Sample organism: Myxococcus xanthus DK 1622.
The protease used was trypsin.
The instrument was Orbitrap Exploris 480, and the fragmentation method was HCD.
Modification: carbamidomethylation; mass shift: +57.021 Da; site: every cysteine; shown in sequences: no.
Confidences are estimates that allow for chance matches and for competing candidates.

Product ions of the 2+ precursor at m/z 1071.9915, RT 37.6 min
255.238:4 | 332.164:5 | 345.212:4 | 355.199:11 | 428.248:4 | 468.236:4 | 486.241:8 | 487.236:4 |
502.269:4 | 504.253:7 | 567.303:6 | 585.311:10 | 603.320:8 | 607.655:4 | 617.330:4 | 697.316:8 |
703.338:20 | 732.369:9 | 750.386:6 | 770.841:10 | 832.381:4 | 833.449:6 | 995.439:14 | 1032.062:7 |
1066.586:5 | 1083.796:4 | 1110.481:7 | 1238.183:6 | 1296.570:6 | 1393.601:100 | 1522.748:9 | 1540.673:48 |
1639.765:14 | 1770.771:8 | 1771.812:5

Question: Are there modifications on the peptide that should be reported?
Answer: Modifications to report: none.

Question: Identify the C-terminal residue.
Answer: The residue is arginine (R).

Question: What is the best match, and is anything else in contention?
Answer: TASLMVFPWDYEPSTGDAR
Confidence: firm

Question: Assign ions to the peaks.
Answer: 332.164 = internal SLM, 355.199 = b4-18, 486.241 = b5-18, 504.253 = b5, 585.311 = b6-18, 603.320 = b6, 697.316 = y12^2, 703.338 = y7, 732.369 = b7-18, 750.386 = b7, 770.841 = y13^2, 832.381 = y8, 995.439 = y9, 1110.481 = y10, 1296.570 = y11, 1393.601 = y12, 1540.673 = y13, 1639.765 = y14, 1770.771 = y15

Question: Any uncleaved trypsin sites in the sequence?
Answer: None present.

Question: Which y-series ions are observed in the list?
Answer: y7, y8, y9, y10, y11, y12, y13, y14 and y15.

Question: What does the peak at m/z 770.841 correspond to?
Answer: m/z 770.841 represents y13^2, namely the last 13 residues (FPWDYEPSTGDAR), charge 2+.